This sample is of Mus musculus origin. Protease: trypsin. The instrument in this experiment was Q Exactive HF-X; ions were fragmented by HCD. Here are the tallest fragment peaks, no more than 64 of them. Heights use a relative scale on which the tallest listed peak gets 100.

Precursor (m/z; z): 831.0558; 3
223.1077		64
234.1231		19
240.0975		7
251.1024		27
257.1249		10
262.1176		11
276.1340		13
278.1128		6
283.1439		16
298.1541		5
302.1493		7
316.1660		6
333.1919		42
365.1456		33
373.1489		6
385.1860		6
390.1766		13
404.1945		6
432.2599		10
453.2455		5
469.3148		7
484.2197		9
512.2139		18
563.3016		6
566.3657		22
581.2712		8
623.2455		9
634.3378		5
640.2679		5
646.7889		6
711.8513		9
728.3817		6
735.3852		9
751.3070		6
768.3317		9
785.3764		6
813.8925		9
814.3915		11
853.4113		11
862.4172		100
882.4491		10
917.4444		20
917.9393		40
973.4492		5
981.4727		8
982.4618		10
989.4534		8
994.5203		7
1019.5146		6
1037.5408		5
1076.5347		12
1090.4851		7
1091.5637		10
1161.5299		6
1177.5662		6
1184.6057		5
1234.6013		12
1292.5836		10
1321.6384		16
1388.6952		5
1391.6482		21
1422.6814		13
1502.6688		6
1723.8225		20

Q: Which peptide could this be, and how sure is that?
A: SYNFQQPGFTSGTGHFTAMVWK
Probability correct: 99%

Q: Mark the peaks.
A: y16(2+) = 862.4172, a2 = 223.1077, y2 = 333.1919, y17-17(2+) = 917.9393, b3 = 365.1456, b2 = 251.1024, y17-18(2+) = 917.4444, y16 = 1723.8225, int(NF-28) = 234.1231, b4 = 512.2139, y12 = 1321.6384, int(NFQ) = 390.1766, int(FQ) = 276.1340, y13 = 1422.6814, y11 = 1234.6013, y9 = 1076.5347, y15(2+) M+1 = 814.3915, int(NF) = 262.1176, y16-18(2+) = 853.4113, y3 = 432.2599, y7 = 882.4491, int(QQ) = 257.1249, a4 = 484.2197, y13(2+) = 711.8513, y6 = 735.3852, b6 = 768.3317, b5-17 = 623.2455, y15(2+) = 813.8925, y18-18(2+) = 981.4727, int(PGF) = 302.1493, y8 = 1019.5146, int(FQQ) = 404.1945, b6-17 = 751.3070, y4 = 563.3016, y14(2+) = 785.3764, y2-17 = 316.1660, int(YN) = 278.1128, b5 = 640.2679, y5 = 634.3378

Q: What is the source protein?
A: Golgi-associated plant pathogenesis-related protein 1 (Glipr2, Q9CYL5), residues 89 to 110.

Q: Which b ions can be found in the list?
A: b2, b3, b4, b5 and b6.